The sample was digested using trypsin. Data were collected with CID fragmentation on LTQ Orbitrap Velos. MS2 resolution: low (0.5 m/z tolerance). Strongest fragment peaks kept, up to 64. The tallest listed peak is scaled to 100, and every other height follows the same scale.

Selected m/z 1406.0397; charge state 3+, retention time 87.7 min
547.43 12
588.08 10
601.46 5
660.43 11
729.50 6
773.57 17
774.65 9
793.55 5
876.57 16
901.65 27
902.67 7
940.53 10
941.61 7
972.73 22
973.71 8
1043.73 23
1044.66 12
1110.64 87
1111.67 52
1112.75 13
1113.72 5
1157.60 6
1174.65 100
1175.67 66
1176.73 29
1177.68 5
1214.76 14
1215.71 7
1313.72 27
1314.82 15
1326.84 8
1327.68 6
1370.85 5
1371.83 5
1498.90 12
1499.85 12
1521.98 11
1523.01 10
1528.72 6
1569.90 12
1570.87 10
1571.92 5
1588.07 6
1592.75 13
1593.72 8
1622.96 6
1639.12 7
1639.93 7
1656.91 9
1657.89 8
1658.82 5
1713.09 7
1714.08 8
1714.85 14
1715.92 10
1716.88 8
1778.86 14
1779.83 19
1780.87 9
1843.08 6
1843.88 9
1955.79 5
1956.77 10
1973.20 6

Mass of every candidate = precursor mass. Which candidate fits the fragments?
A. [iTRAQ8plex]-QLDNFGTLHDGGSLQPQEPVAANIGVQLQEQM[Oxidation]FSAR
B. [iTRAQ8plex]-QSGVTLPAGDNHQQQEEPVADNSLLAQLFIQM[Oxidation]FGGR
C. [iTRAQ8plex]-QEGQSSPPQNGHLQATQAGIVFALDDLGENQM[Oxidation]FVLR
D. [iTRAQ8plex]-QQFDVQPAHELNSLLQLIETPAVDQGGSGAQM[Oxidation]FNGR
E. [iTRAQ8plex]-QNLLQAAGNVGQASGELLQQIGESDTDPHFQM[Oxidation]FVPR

[iTRAQ8plex]-QNLLQAAGNVGQASGELLQQIGESDTDPHFQM[Oxidation]FVPR, candidate E.

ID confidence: 99%
Peaks accounted for: {"b2+": 547.43, "y9++": 588.08, "b3+": 660.43, "b4+": 773.57, "b4+ M+1": 774.65, "y6+": 793.55, "b5+": 901.65, "b5+ M+1": 902.67, "y7+": 940.53, "y7+ M+1": 941.61, "b6+": 972.73, "b6+ M+1": 973.71, "b7+": 1043.73, "b7+ M+1": 1044.66, "y9-NH3+": 1157.60, "y9+": 1174.65, "y9+ M+1": 1175.67, "b9+": 1214.76, "b9+ M+1": 1215.71, "b10+": 1313.72, "b10+ M+1": 1314.82, "b11+": 1370.85, "b12+": 1498.90, "b12+ M+1": 1499.85, "b27++": 1521.98, "b13+": 1569.90, "b13+ M+1": 1570.87, "y13+": 1592.75, "y13+ M+1": 1593.72, "y30++": 1622.96, "b29++": 1639.12, "b14+": 1656.91, "b14+ M+1": 1657.89, "y15+": 1778.86, "b16+": 1843.08, "b34++": 1973.20}